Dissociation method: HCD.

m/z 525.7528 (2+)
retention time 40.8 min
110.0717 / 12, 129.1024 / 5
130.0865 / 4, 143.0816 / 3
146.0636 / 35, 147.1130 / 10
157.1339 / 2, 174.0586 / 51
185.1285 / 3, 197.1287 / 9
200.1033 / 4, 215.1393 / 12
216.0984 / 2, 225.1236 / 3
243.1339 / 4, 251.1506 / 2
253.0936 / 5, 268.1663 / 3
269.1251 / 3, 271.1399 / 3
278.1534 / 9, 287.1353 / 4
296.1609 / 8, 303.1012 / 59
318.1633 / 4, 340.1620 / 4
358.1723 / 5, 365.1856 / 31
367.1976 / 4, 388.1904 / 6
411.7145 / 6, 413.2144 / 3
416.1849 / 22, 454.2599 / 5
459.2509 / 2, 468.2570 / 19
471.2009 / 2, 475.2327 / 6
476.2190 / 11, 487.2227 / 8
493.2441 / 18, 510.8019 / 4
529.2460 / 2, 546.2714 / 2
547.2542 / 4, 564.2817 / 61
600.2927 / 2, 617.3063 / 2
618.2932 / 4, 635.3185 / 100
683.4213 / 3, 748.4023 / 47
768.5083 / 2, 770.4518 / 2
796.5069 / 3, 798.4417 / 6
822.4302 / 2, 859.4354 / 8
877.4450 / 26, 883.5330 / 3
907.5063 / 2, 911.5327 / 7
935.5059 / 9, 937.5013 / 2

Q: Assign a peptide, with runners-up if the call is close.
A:
  (+42.01)-MELAAQSMK 99%

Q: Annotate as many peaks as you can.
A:
129.1024  y1-H2O
130.0865  y1-NH3
143.0816  int(AA)
146.0636  a1
147.1130  y1
157.1339  int(LA-CO)
174.0586  b1
185.1285  int(LA)
200.1033  int(AQ)
215.1393  int(EL-CO)
216.0984  int(QS)
225.1236  int(EL-H2O)
243.1339  int(EL)
269.1251  int(AQS-H2O)
271.1399  int(AAQ)
278.1534  y2
287.1353  int(AQS)
303.1012  b2
318.1633  y6^2
358.1723  int(AAQS)
365.1856  y3
388.1904  a3
416.1849  b3
475.2327  y4-H2O
476.2190  y4-NH3
487.2227  b4
493.2441  y4
546.2714  y5-H2O
547.2542  y5-NH3
564.2817  y5
617.3063  y6-H2O
618.2932  y6-NH3
635.3185  y6
748.4023  y7
859.4354  y8-H2O
877.4450  y8

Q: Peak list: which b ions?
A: b1, b2, b3 and b4.